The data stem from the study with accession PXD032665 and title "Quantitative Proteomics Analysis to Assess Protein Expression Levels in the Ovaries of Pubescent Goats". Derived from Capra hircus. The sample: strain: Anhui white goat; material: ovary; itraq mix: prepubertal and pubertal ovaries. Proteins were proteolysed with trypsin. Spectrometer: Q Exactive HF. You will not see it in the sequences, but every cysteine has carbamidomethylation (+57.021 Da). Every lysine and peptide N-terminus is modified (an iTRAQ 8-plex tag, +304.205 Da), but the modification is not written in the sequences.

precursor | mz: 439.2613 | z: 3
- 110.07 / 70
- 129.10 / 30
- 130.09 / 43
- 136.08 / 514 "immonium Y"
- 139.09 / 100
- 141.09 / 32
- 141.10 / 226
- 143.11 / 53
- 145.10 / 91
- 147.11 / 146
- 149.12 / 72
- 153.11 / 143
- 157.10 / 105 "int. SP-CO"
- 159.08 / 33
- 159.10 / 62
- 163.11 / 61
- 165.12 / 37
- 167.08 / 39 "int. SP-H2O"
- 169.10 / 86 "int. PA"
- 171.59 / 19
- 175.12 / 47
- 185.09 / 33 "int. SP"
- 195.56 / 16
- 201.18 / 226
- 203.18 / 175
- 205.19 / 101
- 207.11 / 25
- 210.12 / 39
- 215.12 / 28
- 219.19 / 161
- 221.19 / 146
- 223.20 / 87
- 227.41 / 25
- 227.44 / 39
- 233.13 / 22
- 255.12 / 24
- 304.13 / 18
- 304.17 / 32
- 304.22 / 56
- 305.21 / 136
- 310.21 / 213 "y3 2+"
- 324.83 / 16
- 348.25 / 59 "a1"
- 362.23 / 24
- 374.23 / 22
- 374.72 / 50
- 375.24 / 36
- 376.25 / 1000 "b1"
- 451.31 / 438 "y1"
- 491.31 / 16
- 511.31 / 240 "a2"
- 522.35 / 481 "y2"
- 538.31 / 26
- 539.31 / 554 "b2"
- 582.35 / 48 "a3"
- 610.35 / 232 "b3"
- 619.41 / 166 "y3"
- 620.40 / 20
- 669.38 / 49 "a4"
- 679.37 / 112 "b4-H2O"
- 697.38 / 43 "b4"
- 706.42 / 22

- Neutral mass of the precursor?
  Using (m/z − 1.00728) × 3, the mass is 1314.762 Da.

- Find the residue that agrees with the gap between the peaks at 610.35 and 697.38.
  gap=87.03; residue=serine (S); residue mass=87.03

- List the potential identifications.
  #1 AYASPAK: 98%

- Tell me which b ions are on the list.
  b1, b2, b3 and b4.

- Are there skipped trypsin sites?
  No, none.